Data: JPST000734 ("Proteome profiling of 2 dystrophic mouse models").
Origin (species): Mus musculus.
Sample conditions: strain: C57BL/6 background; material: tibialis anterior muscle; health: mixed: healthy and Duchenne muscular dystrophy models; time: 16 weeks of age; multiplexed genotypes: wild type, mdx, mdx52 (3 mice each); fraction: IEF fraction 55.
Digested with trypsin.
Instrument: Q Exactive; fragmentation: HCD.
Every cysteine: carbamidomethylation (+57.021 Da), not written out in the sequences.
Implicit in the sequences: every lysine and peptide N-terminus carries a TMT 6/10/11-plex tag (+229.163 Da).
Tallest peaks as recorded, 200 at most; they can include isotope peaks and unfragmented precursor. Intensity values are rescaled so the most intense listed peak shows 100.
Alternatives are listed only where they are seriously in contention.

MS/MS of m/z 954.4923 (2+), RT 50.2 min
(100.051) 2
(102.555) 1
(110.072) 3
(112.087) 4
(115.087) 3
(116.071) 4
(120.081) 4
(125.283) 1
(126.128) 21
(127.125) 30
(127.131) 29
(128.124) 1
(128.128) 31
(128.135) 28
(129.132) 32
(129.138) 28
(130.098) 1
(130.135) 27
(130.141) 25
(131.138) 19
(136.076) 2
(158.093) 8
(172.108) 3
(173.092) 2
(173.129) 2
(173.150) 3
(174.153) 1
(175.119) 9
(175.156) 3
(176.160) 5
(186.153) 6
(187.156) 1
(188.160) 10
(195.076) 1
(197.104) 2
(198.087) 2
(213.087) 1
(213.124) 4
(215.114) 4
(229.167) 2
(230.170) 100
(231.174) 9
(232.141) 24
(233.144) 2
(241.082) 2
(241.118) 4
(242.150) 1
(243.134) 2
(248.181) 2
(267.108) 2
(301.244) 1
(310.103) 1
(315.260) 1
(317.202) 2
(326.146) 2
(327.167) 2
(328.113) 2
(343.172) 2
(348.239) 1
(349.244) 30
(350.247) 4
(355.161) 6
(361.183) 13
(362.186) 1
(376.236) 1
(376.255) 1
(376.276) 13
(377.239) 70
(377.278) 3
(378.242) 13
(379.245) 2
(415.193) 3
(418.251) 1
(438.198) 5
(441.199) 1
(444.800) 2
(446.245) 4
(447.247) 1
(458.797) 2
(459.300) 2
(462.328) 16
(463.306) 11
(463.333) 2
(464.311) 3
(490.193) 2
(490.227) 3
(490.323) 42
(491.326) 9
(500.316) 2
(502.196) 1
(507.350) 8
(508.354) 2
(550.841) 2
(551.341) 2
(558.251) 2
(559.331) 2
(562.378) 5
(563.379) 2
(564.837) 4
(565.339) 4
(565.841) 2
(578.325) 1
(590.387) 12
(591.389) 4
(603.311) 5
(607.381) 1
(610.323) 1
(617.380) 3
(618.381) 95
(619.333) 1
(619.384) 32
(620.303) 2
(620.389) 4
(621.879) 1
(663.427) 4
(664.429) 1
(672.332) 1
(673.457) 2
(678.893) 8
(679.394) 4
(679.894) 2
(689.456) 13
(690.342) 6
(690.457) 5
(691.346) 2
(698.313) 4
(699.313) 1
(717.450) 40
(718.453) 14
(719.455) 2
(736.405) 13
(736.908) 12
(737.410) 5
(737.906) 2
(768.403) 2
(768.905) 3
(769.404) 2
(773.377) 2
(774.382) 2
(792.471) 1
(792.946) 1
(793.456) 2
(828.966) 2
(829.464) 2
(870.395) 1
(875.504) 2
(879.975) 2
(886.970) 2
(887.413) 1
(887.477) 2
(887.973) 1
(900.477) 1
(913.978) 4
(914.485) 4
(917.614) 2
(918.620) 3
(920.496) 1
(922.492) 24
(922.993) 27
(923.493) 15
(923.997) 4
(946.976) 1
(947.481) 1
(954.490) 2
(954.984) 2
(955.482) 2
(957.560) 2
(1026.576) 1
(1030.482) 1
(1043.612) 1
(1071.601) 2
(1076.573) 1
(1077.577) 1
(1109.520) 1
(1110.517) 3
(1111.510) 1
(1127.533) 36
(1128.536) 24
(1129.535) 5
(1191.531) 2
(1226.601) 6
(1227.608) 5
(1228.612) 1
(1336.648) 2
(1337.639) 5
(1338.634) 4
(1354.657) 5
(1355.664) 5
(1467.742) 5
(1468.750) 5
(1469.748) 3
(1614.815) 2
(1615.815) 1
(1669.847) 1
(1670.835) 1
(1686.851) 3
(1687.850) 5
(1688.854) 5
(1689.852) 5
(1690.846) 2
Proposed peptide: FIQVPE(me)NM(ox)SIEEGR
Estimated probability: 0.90
PTMs: methylation on E6 and oxidation on M8; Share of listed intensity explained: 77%; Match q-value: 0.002; From protein: Myotilin (Myot, Q9JIF9); Location: 250-263; Taxon: Mus musculus; Precursor neutral mass: 1906.970 Da; Residues the ladder does not order: P5-E6
Fragment ions: R-NH3 immonium (112.087), F immonium (120.081), reporter ion (126.128), reporter ion (127.125), reporter ion (127.131), reporter ion (128.124), reporter ion (128.128), reporter ion (128.135), reporter ion (129.132), reporter ion (129.138), reporter ion (130.135), reporter ion (130.141), reporter ion (131.138), y1-NH3 (158.093), y1 (175.119), int. PE(me)-CO (213.124), y2-NH3 (215.114), whole tag (230.170), whole tag isotope (231.174), y2 (232.141), y2 isotope (233.144), int. PE(me) (241.118), int. IQ (242.150), int. IE (243.134), y3-H2O (343.172), a1 (349.244), a1 isotope (350.247), int. PE(me)N (355.161), y3 (361.183), y3 isotope (362.186), b1 (377.239), b1 isotope (378.242), b1 2nd isotope (379.245), a2 (462.328), a2 isotope (463.333), y4 (490.227), b2 (490.323), b2 isotope (491.326), int. PE(me)NM(ox) (502.196), a3 (590.387), a3 isotope (591.389), y5 (603.311), b3 (618.381), b3 isotope (619.384), b3 2nd isotope (620.389), y6-H2O (672.332), a4 (689.456), y6 (690.342), a4 isotope (690.457), y6 isotope (691.346), b4 (717.450), b4 isotope (718.453), b4 2nd isotope (719.455), y7-CH4SO (773.377), p-CH4SO++ (922.492), p-CH4SO++ isotope (922.993), p-CH4SO++ 2nd isotope (923.493), p-CH4SO++ 3rd isotope (923.997), p++ (954.490), p++ isotope (954.984), p++ 2nd isotope (955.482), b6 (957.560), y9-CH4SO (1030.482), a7 (1043.612), b7 (1071.601), y10-CH4SO (1127.533), y10-CH4SO isotope (1128.536), y10-CH4SO 2nd isotope (1129.535), y10 (1191.531), y11-CH4SO (1226.601), y11-CH4SO isotope (1227.608), y11-CH4SO 2nd isotope (1228.612), y12-CH4SO (1354.657), y12-CH4SO isotope (1355.664), y13-CH4SO (1467.742), y13-CH4SO isotope (1468.750), y13-CH4SO 2nd isotope (1469.748)